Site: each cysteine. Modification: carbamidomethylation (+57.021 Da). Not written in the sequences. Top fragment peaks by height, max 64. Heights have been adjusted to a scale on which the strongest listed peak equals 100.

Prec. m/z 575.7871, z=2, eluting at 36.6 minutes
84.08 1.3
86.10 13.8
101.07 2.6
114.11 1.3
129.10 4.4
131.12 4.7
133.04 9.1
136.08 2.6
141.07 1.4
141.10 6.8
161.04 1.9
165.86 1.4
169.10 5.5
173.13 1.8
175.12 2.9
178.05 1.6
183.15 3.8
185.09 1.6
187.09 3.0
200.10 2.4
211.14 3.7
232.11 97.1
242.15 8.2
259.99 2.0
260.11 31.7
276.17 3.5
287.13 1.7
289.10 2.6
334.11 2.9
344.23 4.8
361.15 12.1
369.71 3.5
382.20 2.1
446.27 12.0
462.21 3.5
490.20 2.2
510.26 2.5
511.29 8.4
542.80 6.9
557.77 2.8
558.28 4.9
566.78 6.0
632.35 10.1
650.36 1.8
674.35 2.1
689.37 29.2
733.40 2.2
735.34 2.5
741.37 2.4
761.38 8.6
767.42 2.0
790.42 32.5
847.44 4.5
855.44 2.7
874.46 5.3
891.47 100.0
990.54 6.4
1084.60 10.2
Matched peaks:
y1+ +R	175.12
y2+ +T	276.17
y4+ +GL	446.27
y5+ +W	632.35
y6+ +G	689.37
y7+ +T	790.42
y8+ +T	891.47
y9+ +V	990.54
b2+ +CV	260.11
b3+ +T	361.15
b4+ +T	462.21
a1+	133.04
a2+	232.11
precursor-H2O++	566.78
immonium L/I	86.10
Candidates:
* CVTTGWGLTR | 0.99
Mods: only the fixed ones
Molecular formula: C49H79N15O15S
Precursor error: -0.4 ppm
Matched intensity: 71%
Backbone bonds with an ion: 8 of 9
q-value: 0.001
Precursor neutral mass: 1149.560 Da
Termini: one end was not made by the enzyme

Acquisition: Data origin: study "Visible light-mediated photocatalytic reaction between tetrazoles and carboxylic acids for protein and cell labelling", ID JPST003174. The digest was prepared with trypsin. Method used for fragmentation: HCD.